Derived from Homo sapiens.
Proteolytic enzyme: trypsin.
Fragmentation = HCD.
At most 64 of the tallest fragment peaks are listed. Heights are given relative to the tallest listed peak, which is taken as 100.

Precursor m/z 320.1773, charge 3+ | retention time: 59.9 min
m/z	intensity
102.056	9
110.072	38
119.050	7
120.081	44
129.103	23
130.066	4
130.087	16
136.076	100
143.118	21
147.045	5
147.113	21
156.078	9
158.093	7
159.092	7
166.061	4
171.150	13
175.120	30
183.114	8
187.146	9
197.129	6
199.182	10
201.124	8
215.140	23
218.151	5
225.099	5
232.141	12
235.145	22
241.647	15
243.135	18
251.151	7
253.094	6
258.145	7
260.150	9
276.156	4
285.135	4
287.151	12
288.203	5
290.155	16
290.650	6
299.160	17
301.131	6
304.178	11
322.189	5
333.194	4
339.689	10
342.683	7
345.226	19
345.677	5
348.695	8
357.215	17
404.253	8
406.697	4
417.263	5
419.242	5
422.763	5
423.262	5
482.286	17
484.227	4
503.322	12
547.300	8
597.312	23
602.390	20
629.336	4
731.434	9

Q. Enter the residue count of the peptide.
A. 8 residues long.

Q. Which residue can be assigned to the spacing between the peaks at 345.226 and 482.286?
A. They sit 137.060 apart, and that matches histidine (H) (residue mass 137.059).

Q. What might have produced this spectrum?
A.
#1 YVVN(+0.98)HLGR, probability 99%

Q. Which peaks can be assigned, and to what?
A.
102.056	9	n/a
110.072	38	imm(H)
119.050	7	n/a
120.081	44	n/a
129.103	23	n/a
130.066	4	n/a
130.087	16	n/a
136.076	100	imm(Y)
143.118	21	n/a
147.045	5	n/a
147.113	21	n/a
156.078	9	n/a
158.093	7	y1-NH3
159.092	7	n/a
166.061	4	n/a
171.150	13	n/a
175.120	30	y1
183.114	8	n/a
187.146	9	n/a
197.129	6	n/a
199.182	10	n/a
201.124	8	n/a
215.140	23	n/a
218.151	5	n/a
225.099	5	n/a
232.141	12	y2
235.145	22	a2
241.647	15	y4^2+
243.135	18	n/a
251.151	7	n/a
253.094	6	n/a
258.145	7	n/a
260.150	9	n/a
276.156	4	n/a
285.135	4	n/a
287.151	12	n/a
288.203	5	n/a
290.155	16	n/a
290.650	6	y5-NH3^2+
299.160	17	y5^2+
301.131	6	n/a
304.178	11	n/a
322.189	5	n/a
333.194	4	n/a
339.689	10	n/a
342.683	7	n/a
345.226	19	y3
345.677	5	n/a
348.695	8	y6^2+
357.215	17	n/a
404.253	8	n/a
406.697	4	n/a
417.263	5	n/a
419.242	5	n/a
422.763	5	n/a
423.262	5	n/a
482.286	17	y4
484.227	4	n/a
503.322	12	n/a
547.300	8	n/a
597.312	23	y5
602.390	20	n/a
629.336	4	n/a
731.434	9	n/a